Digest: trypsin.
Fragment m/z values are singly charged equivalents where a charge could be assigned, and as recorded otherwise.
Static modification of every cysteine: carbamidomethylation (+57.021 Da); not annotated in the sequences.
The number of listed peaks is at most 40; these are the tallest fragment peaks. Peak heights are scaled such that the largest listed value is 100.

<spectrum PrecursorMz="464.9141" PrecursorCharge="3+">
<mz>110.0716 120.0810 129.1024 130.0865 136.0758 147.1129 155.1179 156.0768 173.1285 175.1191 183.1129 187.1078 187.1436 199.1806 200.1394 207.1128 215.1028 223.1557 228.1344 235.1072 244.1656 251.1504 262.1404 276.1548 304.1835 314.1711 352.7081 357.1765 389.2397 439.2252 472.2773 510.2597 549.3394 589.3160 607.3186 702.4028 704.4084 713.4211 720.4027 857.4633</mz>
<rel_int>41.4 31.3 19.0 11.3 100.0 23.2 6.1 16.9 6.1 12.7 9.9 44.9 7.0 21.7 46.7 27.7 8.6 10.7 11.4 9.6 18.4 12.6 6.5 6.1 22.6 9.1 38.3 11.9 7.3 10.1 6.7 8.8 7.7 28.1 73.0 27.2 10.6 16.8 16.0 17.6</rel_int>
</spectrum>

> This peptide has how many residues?
Residue count: 12.

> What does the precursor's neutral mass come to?
First m/z − 1.00728, then × 3: 1391.720 Da.

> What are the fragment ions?
175.1191 y1, 607.3186 y5, 720.4027 y6, 857.4633 y7, 235.1072 b2, 207.1128 a2, 223.1557 internal IH-CO, 251.1504 internal IH, 110.0716 immonium H, 120.0810 immonium F, 136.0758 immonium Y

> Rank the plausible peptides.
YATSIHIPTFSR [99%]

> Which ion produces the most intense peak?
m/z 136.0758 is immonium Y: the immonium ion of tyrosine.